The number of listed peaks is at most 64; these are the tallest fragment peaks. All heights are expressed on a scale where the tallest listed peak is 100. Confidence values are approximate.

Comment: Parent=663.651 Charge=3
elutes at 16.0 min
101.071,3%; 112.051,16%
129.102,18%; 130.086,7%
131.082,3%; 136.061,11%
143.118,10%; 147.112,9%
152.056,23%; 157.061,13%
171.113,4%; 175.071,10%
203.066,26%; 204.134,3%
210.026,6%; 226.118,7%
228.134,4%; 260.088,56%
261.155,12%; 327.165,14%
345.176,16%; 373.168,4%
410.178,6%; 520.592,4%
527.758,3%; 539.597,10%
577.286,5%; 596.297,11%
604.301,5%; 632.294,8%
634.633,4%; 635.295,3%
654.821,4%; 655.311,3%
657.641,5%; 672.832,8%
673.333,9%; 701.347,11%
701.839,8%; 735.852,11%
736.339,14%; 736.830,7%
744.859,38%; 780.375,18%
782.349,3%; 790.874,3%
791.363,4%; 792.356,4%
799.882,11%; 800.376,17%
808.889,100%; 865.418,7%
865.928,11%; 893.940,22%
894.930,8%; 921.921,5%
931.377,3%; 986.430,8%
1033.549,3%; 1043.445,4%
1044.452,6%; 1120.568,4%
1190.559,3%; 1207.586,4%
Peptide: SDGLGASGHSSSTNRNSINK 99%
Modified residues: none
Share of listed intensity explained: 72%
Taxon: Homo sapiens
Measured neutral mass: 1987.931 Da
Residues the ladder does not order: S1-D2, T13-I18
Matched peaks: y(16)^2 808.889, b(3) 260.088, y(14)^2 744.859, b(2) 203.066, y(18)^2 893.940, y(1)-H2O 129.102, y(15)^2 780.375, y(16)-NH3^2 800.376, a(4) 345.176, y(14)-NH3^2 736.339, y(2) 261.155, y(16)-H2O^2 799.882, y(13)^2 701.347, y(18)^3 596.297, y(14)-H2O^2 735.852, a(2) 175.071, int. GL-CO 143.118, y(1) 147.112, y(12)^2 13C 673.333, y(12)^2 672.832, y(1)-NH3 130.086, y(17)^2 865.418, b(12) 13C 1044.452, precursor-H2O^3 657.641, y(11)^2 604.301, b(19)^2 921.921, y(17)^3 577.286, b(12) 1043.445, y(11) 1207.586, int. GL 171.113, y(10) 1120.568, int. IN 228.134, b(4) 373.168, y(9) 1033.549, b(9) 782.349, y(11)-NH3 1190.559, y(2)^2 131.082

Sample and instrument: Sample origin: Homo sapiens. Sample conditions: material: brain; extract: sarkosyl-insoluble fraction; method: label-free LC-MS/MS, Q Exactive Plus. The protease here was trypsin. Fragmentation mode: HCD.